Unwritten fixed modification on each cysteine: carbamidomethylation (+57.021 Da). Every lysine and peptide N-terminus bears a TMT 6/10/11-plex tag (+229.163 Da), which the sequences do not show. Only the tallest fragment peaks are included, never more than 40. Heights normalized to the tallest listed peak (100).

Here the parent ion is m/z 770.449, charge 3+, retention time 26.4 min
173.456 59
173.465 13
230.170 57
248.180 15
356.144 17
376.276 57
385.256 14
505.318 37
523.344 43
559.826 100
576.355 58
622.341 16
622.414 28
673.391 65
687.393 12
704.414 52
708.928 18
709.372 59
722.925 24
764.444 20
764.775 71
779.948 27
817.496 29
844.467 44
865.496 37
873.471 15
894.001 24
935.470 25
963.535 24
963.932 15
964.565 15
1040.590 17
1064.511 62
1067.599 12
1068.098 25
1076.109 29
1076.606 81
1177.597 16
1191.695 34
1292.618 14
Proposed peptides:
* TSVKEDLNVNEVFK (99%)
Modified residues: only the fixed ones; Formula: C95[13C]12H176N21[15N]3O31; Theoretical neutral mass: 2308.3247 Da; Backbone bonds with an ion: 7 of 13; Protein match: Ras-related protein Rab-23 (RAB23, Q9ULC3); Order not fixed by the main ion series: T1-D6, L7-N8
Assignments:
173.456 59 n/a
173.465 13 n/a
230.170 57 intact tag
248.180 15 n/a
356.144 17 n/a
376.276 57 y1
385.256 14 n/a
505.318 37 n/a
523.344 43 y2
559.826 100 b6 2+
576.355 58 n/a
622.341 16 n/a
622.414 28 y3
673.391 65 b8 2+
687.393 12 n/a
704.414 52 n/a
708.928 18 n/a
709.372 59 n/a
722.925 24 b9 2+
764.444 20 p-H2O 3+
764.775 71 p-NH3 3+
779.948 27 b10 2+
817.496 29 n/a
844.467 44 b11 2+
865.496 37 y5
873.471 15 n/a
894.001 24 b12 2+
935.470 25 n/a
963.535 24 n/a
963.932 15 n/a
964.565 15 y6
1040.590 17 n/a
1064.511 62 n/a
1067.599 12 n/a
1068.098 25 n/a
1076.109 29 n/a
1076.606 81 n/a
1177.597 16 n/a
1191.695 34 y8
1292.618 14 n/a
Likely also present: QYTSPEEIDAQLQAEK, 3+, precursor 770.08. Ions: y2 505.318, y3 576.355, b3 622.341, y4 704.414, b4 709.372, y5 817.496, b6 935.470, b7 1064.511, b8 1177.597, b9 1292.618

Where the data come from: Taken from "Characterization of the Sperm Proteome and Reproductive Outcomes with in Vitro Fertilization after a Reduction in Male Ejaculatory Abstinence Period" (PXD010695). The sample under study is from Homo sapiens. Sample conditions: material: sperm from semen; clinical group: normal. Proteins were subjected to digestion with trypsin. How were the spectra acquired? On Orbitrap Fusion, using HCD.